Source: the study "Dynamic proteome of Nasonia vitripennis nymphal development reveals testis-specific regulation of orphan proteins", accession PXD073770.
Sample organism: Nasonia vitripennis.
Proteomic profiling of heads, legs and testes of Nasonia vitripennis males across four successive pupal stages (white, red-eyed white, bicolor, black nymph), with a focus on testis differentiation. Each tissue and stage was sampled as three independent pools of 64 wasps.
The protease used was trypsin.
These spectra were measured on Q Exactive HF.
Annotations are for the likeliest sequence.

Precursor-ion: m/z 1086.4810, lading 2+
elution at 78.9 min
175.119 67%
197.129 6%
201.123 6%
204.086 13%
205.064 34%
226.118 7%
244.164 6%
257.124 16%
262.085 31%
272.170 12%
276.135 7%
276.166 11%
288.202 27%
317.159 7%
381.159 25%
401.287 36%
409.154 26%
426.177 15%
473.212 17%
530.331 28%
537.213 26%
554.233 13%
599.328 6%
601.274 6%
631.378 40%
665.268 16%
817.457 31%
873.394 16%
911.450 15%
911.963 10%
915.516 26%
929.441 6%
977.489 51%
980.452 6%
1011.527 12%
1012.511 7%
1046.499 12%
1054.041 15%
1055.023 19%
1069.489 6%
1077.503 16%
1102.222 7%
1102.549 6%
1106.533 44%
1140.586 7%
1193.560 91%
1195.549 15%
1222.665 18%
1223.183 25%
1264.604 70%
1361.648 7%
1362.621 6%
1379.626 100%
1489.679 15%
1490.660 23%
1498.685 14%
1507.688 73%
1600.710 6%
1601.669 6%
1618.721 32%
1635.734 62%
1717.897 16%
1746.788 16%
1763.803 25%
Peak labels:
m/z 175.119: y1
m/z 288.202: y2
m/z 401.287: y3
m/z 530.331: y4
m/z 631.378: y5
m/z 817.457: y6
m/z 977.489: y7
m/z 1106.533: y8
m/z 1193.560: y9
m/z 1264.604: y10
m/z 1379.626: y11
m/z 1507.688: y12
m/z 1635.734: y13
m/z 1763.803: y14
m/z 205.064: b2
m/z 262.085: b3
m/z 409.154: b4
m/z 537.213: b5
m/z 665.268: b6
m/z 1489.679: y12-H2O
m/z 1490.660: y12-NH3
m/z 1618.721: y13-NH3
m/z 1746.788: y14-NH3
m/z 873.394: y14-H2O^2+
m/z 473.212: b5-CH4SO
m/z 601.274: b6-CH4SO
m/z 381.159: a4
m/z 257.124: int. QQ
m/z 276.135: int. FQ
Interpretation: M[+15.9949]GGFQQQDASEC[+57.0215]WTELIR
Certainty: high, 99%
Modified residues: oxidation on M1 and carbamidomethylation on C12
Formula: C91H138N26O32S2
Precursor mass error: +2.9 ppm
Share of listed intensity explained: 73%
Residues whose order the peaks leave open: M1-G2